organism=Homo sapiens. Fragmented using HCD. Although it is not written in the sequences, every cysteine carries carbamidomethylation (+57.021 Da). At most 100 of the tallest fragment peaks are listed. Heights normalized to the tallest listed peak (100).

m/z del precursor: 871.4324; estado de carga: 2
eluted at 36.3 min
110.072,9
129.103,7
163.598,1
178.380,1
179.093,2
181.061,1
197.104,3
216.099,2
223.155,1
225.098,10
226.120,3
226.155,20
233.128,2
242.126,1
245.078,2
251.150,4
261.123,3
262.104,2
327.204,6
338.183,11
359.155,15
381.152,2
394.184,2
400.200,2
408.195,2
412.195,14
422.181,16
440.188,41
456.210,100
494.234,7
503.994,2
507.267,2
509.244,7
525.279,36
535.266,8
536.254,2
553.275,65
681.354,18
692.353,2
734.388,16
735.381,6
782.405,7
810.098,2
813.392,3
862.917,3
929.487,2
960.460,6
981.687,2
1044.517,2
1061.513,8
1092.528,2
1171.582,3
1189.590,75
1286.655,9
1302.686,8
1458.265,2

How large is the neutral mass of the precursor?
Neutral mass: 1740.850 Da; formula: (m/z − 1.00728) × 2.

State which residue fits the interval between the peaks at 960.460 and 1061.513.
The gap amounts to 101.053; the matching residue is threonine (T) at residue mass 101.048.

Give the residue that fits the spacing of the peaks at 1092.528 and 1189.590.
gap=97.062; residue=proline (P); residue mass=97.053

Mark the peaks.
m/z 262.10: y2+
m/z 359.16: y3+
m/z 456.21: y4+
m/z 681.35: y6+
m/z 782.41: y7+
m/z 929.49: y8+
m/z 1092.53: y9+
m/z 1189.59: y10+
m/z 1302.69: y11+
m/z 216.10: b2+
m/z 440.19: b4+
m/z 553.28: b5+
m/z 813.39: b7+
m/z 960.46: b8+
m/z 1061.51: b9+
m/z 1286.66: b11+
m/z 692.35: b12++
m/z 245.08: y2-NH3+
m/z 1171.58: y10-H2O+
m/z 422.18: b4-H2O+
m/z 535.27: b5-H2O+
m/z 536.25: b5-NH3+
m/z 412.20: a4+
m/z 525.28: a5+
m/z 862.92: p-NH3++
m/z 197.10: int(SH-CO)
m/z 223.16: int(HL-CO)
m/z 225.10: int(SH)
m/z 226.12: int(PQ)
m/z 226.16: int(PK)
m/z 233.13: int(PY-CO)
m/z 251.15: int(HL)
m/z 261.12: int(PY)
m/z 327.20: int(TPK)
m/z 338.18: int(SHL)
m/z 408.20: int(PYF)
m/z 509.24: int(PYFT)
m/z 734.39: int(PYFTPK)
m/z 110.07: imm(H)

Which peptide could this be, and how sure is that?
SQSHLPYFTPKPPQD
Certainty: 0.99

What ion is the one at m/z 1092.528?
For m/z 1092.528, the assignment is y9+: the last 9 residues (YFTPKPPQD), charge 1+.